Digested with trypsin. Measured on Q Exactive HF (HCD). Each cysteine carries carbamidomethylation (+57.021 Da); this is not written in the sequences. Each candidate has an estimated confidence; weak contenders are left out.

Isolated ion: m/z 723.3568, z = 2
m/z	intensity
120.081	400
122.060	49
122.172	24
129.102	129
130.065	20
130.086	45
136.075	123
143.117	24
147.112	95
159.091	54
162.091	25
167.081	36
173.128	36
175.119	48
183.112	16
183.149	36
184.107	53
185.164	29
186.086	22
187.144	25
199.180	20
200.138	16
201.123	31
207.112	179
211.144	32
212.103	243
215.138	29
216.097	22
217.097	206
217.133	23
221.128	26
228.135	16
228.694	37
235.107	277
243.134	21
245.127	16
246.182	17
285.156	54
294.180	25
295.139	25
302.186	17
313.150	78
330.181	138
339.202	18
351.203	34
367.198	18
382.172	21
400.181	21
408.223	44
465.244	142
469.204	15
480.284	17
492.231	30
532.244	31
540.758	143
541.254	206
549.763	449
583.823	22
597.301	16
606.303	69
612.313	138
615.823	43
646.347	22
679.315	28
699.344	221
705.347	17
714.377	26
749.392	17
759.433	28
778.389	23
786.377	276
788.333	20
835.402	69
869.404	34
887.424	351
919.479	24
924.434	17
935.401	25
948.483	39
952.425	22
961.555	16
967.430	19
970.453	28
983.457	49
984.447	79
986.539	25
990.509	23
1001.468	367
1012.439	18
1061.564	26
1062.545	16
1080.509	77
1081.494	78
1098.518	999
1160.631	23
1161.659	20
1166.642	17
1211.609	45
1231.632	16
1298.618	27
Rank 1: FSLPNTSSFGGGFK
Assignment confidence: moderate
Competing matches: FSIPNTSSFGGGFK (very low)
Peak annotations, assuming the first:
120.081 → imm. F
129.102 → y1-H2O
130.086 → y1-NH3
147.112 → y1
173.128 → SL-CO internal
183.112 → SL-H2O internal
183.149 → LP-CO internal
184.107 → PN-CO internal
201.123 → SL internal
207.112 → a2
211.144 → LP internal
212.103 → PN internal
216.097 → NT internal
217.097 → b2-H2O
235.107 → b2
294.180 → y2
295.139 → PNT-H2O internal
313.150 → PNT internal
330.181 → b3-H2O
351.203 → y3
400.181 → PNTS internal
408.223 → y4
465.244 → y5
492.231 → y10-H2O(2+)
540.758 → y11-H2O(2+)
541.254 → y11-NH3(2+)
549.763 → y11(2+)
597.301 → y12-H2O(2+)
606.303 → y12(2+)
612.313 → y6
699.344 → y7
786.377 → y8
887.424 → y9
983.457 → y10-H2O
984.447 → y10-NH3
1001.468 → y10
1080.509 → y11-H2O
1081.494 → y11-NH3
1098.518 → y11
1211.609 → y12